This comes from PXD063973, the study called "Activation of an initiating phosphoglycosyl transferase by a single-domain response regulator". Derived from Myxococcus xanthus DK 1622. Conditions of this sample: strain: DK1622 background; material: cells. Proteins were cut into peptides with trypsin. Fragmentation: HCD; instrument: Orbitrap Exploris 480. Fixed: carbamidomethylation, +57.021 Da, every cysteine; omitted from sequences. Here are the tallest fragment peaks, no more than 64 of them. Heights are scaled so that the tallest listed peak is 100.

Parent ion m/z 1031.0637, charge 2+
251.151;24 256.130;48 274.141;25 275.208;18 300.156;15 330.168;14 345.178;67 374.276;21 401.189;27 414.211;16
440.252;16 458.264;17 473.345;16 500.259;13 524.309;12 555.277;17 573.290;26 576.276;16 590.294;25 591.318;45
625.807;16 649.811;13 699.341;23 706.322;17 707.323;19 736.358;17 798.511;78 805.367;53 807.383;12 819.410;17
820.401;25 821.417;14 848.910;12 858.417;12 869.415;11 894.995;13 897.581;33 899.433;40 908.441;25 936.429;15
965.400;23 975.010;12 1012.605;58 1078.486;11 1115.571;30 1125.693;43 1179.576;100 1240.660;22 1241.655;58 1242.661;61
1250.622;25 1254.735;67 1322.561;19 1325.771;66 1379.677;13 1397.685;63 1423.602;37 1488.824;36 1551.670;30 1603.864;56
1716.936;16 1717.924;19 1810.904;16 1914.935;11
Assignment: SSVALDYAEIDVPEVVVKK (0.99)
Elemental formula: C93H153N21O31 | Precursor error: +4.2 ppm | Backbone bonds with an ion: 13 of 18 | Protein's organism: Myxococcus xanthus | Precursor neutral mass: 2060.113 Da
Ions assigned: 798.511 -> y7 | 1254.735 -> y11 | 345.178 -> b4 | 1325.771 -> y12 | 1012.605 -> y9 | 1603.864 -> y14 | 256.130 -> b3-H2O | 1125.693 -> y10 | 1488.824 -> y13 | 897.581 -> y8 | 573.290 -> b6 | 908.441 -> a9 | 274.141 -> b3 | 374.276 -> y3 | 1717.924 -> y15 13C | 275.208 -> y2 | 736.358 -> b7 | 458.264 -> b5 | 555.277 -> b6-H2O | 473.345 -> y4 | 440.252 -> b5-H2O | 1716.936 -> y15 | 936.429 -> b9 | 300.156 -> int. ALD | 524.309 -> int. PEVVV | 807.383 -> b8
Likely co-fragmented peptide: VPGGPNVRDDSGVFPGYTVPNVYDPM[+15.9949]ISK, charge 3, m/z 1031.84; its peaks: 591.318 -> y5 | 869.415 -> y7 | 1179.576 -> y10 | 1250.622 -> b13 | 1397.685 -> b14 | 1914.935 -> b19